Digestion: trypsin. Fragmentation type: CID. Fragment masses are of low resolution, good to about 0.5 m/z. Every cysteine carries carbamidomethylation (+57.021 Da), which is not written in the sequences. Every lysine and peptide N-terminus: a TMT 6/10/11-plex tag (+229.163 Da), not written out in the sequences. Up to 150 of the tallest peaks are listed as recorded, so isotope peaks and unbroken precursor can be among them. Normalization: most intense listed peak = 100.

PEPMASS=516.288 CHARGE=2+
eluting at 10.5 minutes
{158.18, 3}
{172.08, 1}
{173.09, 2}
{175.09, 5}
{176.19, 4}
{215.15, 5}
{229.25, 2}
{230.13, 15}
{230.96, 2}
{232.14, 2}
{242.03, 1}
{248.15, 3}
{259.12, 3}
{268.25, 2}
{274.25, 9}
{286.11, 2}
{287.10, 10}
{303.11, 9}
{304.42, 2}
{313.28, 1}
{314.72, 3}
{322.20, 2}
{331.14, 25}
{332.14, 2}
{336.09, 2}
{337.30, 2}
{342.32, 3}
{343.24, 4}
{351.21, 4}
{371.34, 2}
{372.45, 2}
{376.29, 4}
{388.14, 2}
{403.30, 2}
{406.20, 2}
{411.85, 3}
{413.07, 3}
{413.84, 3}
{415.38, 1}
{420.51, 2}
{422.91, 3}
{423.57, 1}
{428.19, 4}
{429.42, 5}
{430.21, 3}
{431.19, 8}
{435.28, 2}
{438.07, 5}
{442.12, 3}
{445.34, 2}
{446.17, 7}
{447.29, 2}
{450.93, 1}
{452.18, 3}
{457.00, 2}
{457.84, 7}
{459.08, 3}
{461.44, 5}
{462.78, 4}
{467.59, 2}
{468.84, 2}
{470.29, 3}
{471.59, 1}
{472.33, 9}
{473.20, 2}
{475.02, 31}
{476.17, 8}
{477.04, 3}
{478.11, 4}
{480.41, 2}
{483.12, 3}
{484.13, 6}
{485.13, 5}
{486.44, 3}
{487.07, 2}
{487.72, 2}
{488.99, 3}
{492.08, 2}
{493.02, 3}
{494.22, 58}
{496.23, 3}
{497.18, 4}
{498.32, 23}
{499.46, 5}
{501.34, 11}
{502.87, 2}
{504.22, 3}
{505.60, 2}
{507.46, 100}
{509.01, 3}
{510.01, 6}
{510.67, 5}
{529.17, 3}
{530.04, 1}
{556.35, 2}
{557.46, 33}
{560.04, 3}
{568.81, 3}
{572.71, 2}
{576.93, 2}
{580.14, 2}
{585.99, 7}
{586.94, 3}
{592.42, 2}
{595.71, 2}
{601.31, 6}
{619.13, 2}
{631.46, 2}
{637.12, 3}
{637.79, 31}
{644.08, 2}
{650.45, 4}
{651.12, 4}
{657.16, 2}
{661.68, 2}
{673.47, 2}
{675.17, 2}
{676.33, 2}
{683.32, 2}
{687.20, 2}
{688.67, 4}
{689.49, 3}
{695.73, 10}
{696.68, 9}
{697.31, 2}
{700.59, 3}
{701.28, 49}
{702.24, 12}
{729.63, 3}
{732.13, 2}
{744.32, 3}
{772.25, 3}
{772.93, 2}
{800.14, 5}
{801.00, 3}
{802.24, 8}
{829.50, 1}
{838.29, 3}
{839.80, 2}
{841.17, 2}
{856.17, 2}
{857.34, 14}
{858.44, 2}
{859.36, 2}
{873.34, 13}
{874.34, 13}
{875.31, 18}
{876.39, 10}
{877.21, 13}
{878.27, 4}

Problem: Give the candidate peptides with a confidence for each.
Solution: TPESGVGR [98%]

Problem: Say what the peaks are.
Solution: 175.09: y1; 303.11: a1; 331.14: y3 or b1; 388.14: y4; 428.19: b2; 475.02: y5; 476.17: y5 M+1; 507.46: p-18(2+); 701.28: y7; 702.24: y7 M+1; 857.34: b7; 858.44: b7 M+1

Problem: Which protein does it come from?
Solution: Epidermal growth factor receptor kinase substrate 8 (Eps8, Q08509, Mus musculus), residues 589 to 596.

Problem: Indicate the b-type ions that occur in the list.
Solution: b2 and b7.